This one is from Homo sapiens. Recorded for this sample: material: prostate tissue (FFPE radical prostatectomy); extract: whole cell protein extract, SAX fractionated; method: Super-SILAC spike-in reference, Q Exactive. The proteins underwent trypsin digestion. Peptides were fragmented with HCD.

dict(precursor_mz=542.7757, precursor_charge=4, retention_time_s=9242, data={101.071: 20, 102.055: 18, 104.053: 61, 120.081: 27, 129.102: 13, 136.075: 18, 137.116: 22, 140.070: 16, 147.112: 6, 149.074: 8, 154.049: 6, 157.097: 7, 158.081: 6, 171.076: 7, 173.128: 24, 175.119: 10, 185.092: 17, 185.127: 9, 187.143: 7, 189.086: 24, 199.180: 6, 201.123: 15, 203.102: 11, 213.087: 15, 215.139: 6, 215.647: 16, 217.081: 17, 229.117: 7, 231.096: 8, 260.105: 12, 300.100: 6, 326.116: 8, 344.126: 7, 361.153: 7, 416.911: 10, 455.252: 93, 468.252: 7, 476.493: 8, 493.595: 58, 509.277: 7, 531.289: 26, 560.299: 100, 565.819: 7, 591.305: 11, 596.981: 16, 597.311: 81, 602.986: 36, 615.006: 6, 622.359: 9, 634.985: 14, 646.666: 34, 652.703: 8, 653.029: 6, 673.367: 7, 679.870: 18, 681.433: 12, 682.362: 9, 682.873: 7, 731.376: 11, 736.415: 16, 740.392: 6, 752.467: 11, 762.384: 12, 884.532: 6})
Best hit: ETMQSLN[+0.9840]DRLASYLDRVR (confidence 50%) or ETMQ[+0.9840]SLNDRLASYLDRVR (confidence 45%)
Protein match: Keratin, type I cytoskeletal 18 (KRT18, P05783)
Location: 82-99
Fragment annotation, assuming the first: 175.119 (y1), 215.647 (y3++), 416.911 (y10+++), 455.252 (y11+++), 493.595 (y12+++), 531.289 (y13+++), 560.299 (y14+++), 602.986 (y15+++), 646.666 (y16+++), 231.096 (b2), 673.367 (y11-H2O++), 731.376 (y12-NH3++), 213.087 (b2-H2O), 344.126 (b3-H2O), 102.055 (a1), 203.102 (a2), 173.128 (internal SL-CO), 185.127 (internal LA), 201.123 (internal SL), 229.117 (internal LN[+0.9840]), 260.105 (internal MQ), 361.153 (internal TMQ), 101.071 (imm Q), 104.053 (imm M), 136.075 (imm Y)